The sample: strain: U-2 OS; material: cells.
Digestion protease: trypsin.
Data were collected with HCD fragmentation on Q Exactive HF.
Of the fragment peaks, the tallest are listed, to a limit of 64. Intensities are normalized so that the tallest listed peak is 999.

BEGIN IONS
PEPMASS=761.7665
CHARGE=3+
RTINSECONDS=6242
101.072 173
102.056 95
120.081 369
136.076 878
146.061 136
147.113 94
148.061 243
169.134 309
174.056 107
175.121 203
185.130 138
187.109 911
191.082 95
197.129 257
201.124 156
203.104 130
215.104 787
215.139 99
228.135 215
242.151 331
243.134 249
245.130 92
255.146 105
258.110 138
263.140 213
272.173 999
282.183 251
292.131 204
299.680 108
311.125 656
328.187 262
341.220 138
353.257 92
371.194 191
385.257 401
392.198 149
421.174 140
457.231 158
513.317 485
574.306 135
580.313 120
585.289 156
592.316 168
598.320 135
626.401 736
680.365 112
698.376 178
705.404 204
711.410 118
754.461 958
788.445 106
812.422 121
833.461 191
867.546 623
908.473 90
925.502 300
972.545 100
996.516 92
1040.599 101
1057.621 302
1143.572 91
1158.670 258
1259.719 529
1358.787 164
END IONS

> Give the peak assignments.
175.12 (y1); 272.17 (y2); 385.26 (y3); 513.32 (y4); 626.40 (y5); 754.46 (y6); 867.55 (y7); 1057.62 (y8); 1158.67 (y9); 1259.72 (y10); 1358.79 (y11); 215.10 (b2); 328.19 (b3); 457.23 (b4); 585.29 (b5); 698.38 (b6); 812.42 (b7); 925.50 (b8); 255.15 (y2-NH3); 1040.60 (y8-NH3); 680.37 (b6-H2O); 908.47 (b8-NH3); 187.11 (a2); 201.12 (int. VT); 203.10 (int. TT); 215.14 (int. IE-CO); 228.14 (int. LN); 242.15 (int. QL); 243.13 (int. IE); 258.11 (int. EQ); 292.13 (int. TW(+3.99)); 341.22 (int. LNL); 371.19 (int. IEQ); 101.07 (Imm-Q); 102.06 (Imm-E)

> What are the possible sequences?
DVIEQLNLVTTW(+3.99)LQLQIPR [90%]

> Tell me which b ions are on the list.
b2, b3, b4, b5, b6, b7 and b8.

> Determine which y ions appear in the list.
y1, y2, y3, y4, y5, y6, y7, y8, y9, y10 and y11.